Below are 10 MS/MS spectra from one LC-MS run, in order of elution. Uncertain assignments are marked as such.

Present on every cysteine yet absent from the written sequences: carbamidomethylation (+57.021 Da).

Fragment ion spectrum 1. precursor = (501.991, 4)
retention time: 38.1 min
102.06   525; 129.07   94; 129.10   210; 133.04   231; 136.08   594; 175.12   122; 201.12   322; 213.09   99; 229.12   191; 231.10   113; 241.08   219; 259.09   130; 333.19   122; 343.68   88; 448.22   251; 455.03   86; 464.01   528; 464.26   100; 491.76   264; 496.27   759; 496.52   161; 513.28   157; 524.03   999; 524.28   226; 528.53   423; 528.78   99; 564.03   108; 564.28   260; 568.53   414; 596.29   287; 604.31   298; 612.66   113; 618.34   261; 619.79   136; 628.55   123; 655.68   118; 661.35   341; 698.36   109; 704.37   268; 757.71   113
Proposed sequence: DINKQHDTTNAYGVDTGR
P(correct): 0.90
Alternative assignments: -
Monoisotopic mass: 2003.9297 Da | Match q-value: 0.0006
Marked peaks:
136.08  imm. Y
175.12  y1
201.12  a2
229.12  b2
333.19  y3
448.22  y4
604.31  y6
619.79  b11++

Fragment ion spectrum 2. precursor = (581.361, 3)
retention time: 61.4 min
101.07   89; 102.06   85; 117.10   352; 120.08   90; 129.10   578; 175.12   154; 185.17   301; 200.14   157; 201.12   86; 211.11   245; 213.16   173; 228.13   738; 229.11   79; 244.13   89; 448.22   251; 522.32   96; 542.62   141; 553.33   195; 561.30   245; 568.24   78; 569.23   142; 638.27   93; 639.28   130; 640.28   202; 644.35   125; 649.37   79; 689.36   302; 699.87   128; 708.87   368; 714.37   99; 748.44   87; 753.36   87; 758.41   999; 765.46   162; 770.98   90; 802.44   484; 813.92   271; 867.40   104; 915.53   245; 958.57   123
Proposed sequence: LVLSKN(deam)KPLVVQFQK
P(correct): 0.65
Alternative assignments: something unlisted 0.35
Marked peaks:
101.07  imm. Q
120.08  imm. F
129.10  y1-H2O
185.17  a2
213.16  b2
649.37  y5
748.44  y6
765.46  y13++
958.57  y8

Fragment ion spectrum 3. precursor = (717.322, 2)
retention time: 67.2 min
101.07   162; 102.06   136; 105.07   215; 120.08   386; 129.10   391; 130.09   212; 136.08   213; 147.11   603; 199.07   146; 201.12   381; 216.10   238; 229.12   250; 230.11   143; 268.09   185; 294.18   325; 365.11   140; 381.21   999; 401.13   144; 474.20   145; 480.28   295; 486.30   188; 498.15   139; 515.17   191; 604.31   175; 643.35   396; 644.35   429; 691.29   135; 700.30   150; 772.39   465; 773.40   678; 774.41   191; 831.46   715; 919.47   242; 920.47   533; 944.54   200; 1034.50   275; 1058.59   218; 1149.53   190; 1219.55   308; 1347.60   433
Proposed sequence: SQ(-nh3)SDNFEYVSFK
P(correct): 0.15
Alternative assignments: SQSDN(-nh3)FEYVSFK 0.15; something unlisted 0.70
The peaks do not settle the modification site.
Marked peaks, assuming the first:
102.06  imm. E
120.08  imm. F
129.10  y1-H2O
130.09  y1-NH3
136.08  imm. Y
147.11  y1
199.07  b2
268.09  b3-H2O
294.18  y2
381.21  y3
401.13  b4
480.28  y4
498.15  b5-NH3
515.17  b5
643.35  y5
772.39  y6

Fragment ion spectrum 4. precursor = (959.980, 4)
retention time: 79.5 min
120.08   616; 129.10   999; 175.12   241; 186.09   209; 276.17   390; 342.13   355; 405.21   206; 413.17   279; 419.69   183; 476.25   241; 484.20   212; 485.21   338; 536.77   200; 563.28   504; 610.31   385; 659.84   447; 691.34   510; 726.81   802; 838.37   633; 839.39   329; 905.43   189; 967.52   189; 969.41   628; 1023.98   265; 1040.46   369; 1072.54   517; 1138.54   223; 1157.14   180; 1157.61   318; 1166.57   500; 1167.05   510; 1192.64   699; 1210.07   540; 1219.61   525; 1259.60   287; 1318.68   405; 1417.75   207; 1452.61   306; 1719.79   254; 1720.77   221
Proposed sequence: GQNPIKYGDVFVVSGDLAQKPVAPEDAAMM(ox)QSAETR at M+1
P(correct): 0.98
Alternative assignments: -
Monoisotopic mass: 3834.8557 Da | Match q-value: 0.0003
Marked peaks:
120.08  imm. F
175.12  y1
186.09  b2
276.17  y2
342.13  internal-PED
405.21  y3
413.17  internal-APED
419.69  y7++
476.25  y4
484.20  internal-PEDAA
485.21  y8++
536.77  b10++
563.28  y5
610.31  b11++
659.84  b12++
691.34  y6
726.81  y13++
838.37  y7
969.41  y8
1023.98  y19++
1040.46  y9
1072.54  b10
1192.64  b23++
1210.07  y23++
1219.61  b11
1259.60  y24++
1318.68  b12
1417.75  b13
1452.61  y13
1719.79  y16

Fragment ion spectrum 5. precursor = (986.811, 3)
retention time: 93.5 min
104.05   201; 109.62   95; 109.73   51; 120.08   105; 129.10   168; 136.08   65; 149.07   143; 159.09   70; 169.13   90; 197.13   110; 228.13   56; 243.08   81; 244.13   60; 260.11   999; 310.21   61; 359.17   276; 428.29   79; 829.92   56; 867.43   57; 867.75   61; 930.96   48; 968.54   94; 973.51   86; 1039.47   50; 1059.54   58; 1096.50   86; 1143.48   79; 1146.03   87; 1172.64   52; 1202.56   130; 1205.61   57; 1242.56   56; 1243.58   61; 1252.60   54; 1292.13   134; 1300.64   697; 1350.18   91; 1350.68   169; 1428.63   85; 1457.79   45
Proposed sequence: MQVPVLVDLNGNHLWVNCEQQYSSK
P(correct): 0.90
Alternative assignments: -
Monoisotopic mass: 2957.4164 Da | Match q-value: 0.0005
Marked peaks:
104.05  imm. M
129.10  y1-H2O
136.08  imm. Y
159.09  imm. W
169.13  internal-VP-CO
197.13  internal-VP
228.13  internal-QV
243.08  b2-NH3
260.11  b2
310.21  internal-PVL
359.17  b3
867.43  y22+++
1096.50  y18++
1143.48  y9
1146.03  y19++
1202.56  y20++
1242.56  y10
1243.58  y21-NH3++
1292.13  y22-NH3++
1300.64  y22++
1350.18  y23++
1350.68  y23++ iso1
1428.63  y11

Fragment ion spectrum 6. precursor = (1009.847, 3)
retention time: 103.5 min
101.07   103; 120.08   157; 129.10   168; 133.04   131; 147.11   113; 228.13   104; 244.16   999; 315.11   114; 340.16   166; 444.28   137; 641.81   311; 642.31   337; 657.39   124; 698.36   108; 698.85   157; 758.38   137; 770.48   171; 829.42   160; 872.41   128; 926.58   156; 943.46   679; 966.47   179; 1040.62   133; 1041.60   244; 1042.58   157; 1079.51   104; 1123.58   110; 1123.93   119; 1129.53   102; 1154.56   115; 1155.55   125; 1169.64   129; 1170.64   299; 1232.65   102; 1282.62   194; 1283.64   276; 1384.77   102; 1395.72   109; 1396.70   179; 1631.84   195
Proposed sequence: FRLPEDANPNQISCTLEN(deam)GVLNVTVPK at M+1
P(correct): 0.90
Alternative assignments: -
Monoisotopic mass: 3025.5179 Da
Marked peaks:
101.07  imm. Q
120.08  imm. F
129.10  y1-H2O
133.04  imm. C(cam)
147.11  y1
228.13  internal-LN
244.16  y2
340.16  internal-PNQ
444.28  y4
641.81  b11++
642.31  b11++ iso1
657.39  y6
698.36  b12++
698.85  b12++ iso1
758.38  b6
770.48  y7
829.42  b7
872.41  b15++
926.58  y9
943.46  b8
1041.60  y10
1079.51  b19++
1154.56  b10
1170.64  y11
1282.62  b11
1384.77  y13
1395.72  b12
1631.84  y15

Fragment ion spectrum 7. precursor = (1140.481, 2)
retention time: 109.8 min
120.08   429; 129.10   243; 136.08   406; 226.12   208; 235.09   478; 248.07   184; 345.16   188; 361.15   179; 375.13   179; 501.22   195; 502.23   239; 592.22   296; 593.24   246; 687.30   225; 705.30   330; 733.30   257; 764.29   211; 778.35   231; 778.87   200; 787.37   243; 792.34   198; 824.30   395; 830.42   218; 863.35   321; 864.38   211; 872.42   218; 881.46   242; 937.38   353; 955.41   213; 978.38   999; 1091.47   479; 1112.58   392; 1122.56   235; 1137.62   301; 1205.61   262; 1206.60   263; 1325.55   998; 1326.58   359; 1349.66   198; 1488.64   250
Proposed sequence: SCICALSYPAQCFCVDITD
P(correct): 0.90
Alternative assignments: -
Monoisotopic mass: 2278.9367 Da | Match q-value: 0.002
Marked peaks:
120.08  imm. F
136.08  imm. Y
235.09  y2
248.07  b2
345.16  internal-ICA
361.15  b3
375.13  internal-CVD
592.22  b5
687.30  b6-H2O
705.30  b6
764.29  internal-PAQCFC
792.34  b7
937.38  b8-H2O
955.41  b8
1325.55  y11
1488.64  y12

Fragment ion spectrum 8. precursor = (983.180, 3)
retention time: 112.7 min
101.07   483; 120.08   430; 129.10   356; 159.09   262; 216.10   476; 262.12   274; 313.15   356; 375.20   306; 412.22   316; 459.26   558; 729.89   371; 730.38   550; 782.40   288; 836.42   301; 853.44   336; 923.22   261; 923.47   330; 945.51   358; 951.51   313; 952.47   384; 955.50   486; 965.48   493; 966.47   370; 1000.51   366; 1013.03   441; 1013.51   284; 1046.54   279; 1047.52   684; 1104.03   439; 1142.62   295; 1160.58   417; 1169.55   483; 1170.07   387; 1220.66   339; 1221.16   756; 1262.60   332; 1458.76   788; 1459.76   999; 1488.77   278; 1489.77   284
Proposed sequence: NFLAGSKDN(deam)VISQIPSQVQELAFPGSAK at M+1
P(correct): 0.60
Alternative assignments: something unlisted 0.40
Marked peaks:
101.07  imm. Q
120.08  imm. F
129.10  y1-H2O
216.10  internal-AGS
262.12  b2
313.15  internal-PSQ
375.20  b3
412.22  internal-PSQV
459.26  y5
729.89  y14++
730.38  y14++ iso1
1458.76  y14
1459.76  y14 iso1
1488.77  b14
1489.77  b14 iso1

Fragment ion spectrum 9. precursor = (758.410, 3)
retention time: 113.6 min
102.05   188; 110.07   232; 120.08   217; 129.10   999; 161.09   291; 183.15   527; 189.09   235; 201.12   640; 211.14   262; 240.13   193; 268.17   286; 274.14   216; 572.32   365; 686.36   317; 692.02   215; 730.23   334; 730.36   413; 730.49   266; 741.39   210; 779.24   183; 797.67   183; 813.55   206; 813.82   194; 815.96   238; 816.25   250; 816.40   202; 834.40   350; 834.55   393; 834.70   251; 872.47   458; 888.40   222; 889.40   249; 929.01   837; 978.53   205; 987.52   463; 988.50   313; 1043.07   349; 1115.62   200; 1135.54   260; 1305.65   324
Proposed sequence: TSN(deam)ILSDVVDLKTSLPEWVR
P(correct): 0.60
Alternative assignments: TSNILSDVVDLKTSLPEWVR at M+1 0.25
Deamidation and a 13C precursor both add about 1 Da.
Marked peaks, assuming the first:
102.05  imm. E
161.09  a2
189.09  b2
686.36  y5
872.47  y15++
929.01  y16++
987.52  y8
1043.07  y18++
1115.62  y9

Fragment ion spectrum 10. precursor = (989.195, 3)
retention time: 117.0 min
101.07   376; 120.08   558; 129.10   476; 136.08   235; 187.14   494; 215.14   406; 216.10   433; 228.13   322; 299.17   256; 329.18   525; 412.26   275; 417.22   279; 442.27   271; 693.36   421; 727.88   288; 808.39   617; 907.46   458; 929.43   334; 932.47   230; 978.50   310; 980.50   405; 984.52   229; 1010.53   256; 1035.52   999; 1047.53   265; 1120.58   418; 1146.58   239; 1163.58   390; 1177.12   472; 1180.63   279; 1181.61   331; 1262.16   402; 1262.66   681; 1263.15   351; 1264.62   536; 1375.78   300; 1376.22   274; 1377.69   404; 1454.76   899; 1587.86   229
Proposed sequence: TLNLYDILDADKLVLTQGAVDYLNQR at M+1
P(correct): 0.99
Alternative assignments: -
Monoisotopic mass: 2963.5604 Da | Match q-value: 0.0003
Marked peaks:
101.07  imm. Q
136.08  imm. Y
187.14  a2
215.14  b2
228.13  internal-LN
329.18  b3
417.22  y3
442.27  b4
693.36  y5
808.39  y6
907.46  y7
978.50  y8
1035.52  y9
1163.58  y10
1180.63  y21++
1262.16  y22++
1262.66  y22++ iso1
1264.62  y11
1377.69  y12
1587.86  b14

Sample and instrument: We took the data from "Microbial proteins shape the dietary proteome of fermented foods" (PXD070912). Sample conditions: material: tempeh; extract: SDS lysate, S-Trap tryptic peptides. Digested with trypsin. Run on Orbitrap Exploris 480, fragmented with HCD.